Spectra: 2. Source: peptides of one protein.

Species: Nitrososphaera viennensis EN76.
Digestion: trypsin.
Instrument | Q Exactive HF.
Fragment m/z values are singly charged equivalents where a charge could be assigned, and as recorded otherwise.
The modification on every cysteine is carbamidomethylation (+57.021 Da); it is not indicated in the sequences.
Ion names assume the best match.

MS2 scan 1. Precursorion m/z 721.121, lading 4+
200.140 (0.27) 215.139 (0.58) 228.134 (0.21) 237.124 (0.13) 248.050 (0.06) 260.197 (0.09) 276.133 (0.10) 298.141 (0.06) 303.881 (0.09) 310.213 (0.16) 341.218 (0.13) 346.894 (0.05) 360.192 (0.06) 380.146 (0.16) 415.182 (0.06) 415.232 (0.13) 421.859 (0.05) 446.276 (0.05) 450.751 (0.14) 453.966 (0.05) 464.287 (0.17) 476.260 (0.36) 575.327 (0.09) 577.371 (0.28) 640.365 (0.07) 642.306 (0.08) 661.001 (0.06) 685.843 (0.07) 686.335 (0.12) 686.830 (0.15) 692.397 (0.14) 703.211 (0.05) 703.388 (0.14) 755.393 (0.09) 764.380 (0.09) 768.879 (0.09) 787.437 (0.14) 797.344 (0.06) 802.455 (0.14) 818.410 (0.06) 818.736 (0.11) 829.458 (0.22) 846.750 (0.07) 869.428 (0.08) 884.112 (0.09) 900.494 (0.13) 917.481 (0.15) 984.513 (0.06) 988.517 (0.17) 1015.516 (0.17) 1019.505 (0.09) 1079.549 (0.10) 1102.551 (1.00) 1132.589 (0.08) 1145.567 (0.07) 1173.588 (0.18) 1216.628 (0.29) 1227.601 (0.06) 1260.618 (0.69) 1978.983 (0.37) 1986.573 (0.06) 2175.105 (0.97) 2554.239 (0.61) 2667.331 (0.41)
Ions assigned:
260.197,y2
464.287,y4
577.371,y5
692.397,y6
829.458,y7
415.232,y7++
900.494,y8
450.751,y8++
1015.516,y9
1102.551,y10
1173.588,y11
1260.618,y12
1978.983,y18
2175.105,y20
1145.567,y21++
818.410,y22+++
2554.239,y23
2667.331,y24
215.139,b2
446.276,y4-H2O
685.843,y13-H2O++
686.335,y13-NH3++
1079.549,y20-NH3++
310.213,b3-H2O
276.133,internal FQ
380.146,internal TYD
640.365,internal PVKDSL
686.830,y13-NH3++ isotope
Best candidate: LTLTYDPVKDSLFQSASDAHDIGFLK
Posterior probability: 0.99
Also possible: none

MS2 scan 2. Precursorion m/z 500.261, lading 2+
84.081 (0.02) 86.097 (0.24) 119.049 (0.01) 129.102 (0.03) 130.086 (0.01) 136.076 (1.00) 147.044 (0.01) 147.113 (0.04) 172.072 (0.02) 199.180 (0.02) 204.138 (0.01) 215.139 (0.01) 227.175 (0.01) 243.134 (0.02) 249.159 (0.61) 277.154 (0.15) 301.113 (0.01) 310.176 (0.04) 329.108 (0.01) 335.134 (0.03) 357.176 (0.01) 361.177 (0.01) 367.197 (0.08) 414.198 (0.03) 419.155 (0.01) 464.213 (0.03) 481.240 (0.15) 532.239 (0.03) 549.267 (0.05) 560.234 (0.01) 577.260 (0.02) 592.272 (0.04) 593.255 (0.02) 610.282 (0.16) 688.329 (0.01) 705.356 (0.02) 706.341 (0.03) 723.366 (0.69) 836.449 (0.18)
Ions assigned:
147.113,y1
310.176,y2
367.197,y3
481.240,y4
610.282,y5
723.366,y6
836.449,y7
277.154,b2
129.102,y1-H2O
130.086,y1-NH3
464.213,y4-NH3
592.272,y5-H2O
593.255,y5-NH3
705.356,y6-H2O
706.341,y6-NH3
249.159,a2
172.072,internal NG
199.180,internal LL-CO
215.139,internal LE-CO
227.175,internal LL
243.134,internal LE
301.113,internal ENG
335.134,internal NGY
357.176,internal LEN
414.198,internal LENG
84.081,immonium K-NH3
86.097,immonium L/I
136.076,immonium Y
Best candidate: YLLENGYK
Posterior probability: 0.99
Also possible: none

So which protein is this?
ABC uptake transporter, substrate-binding protein (NVIE_024150, A0A060HND3).

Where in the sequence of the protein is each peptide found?
YLLENGYK (176-183), LTLTYDPVKDSLFQSASDAHDIGFLK (312-337).

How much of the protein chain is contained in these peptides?
Together they cover 34 out of 364 residues (9%).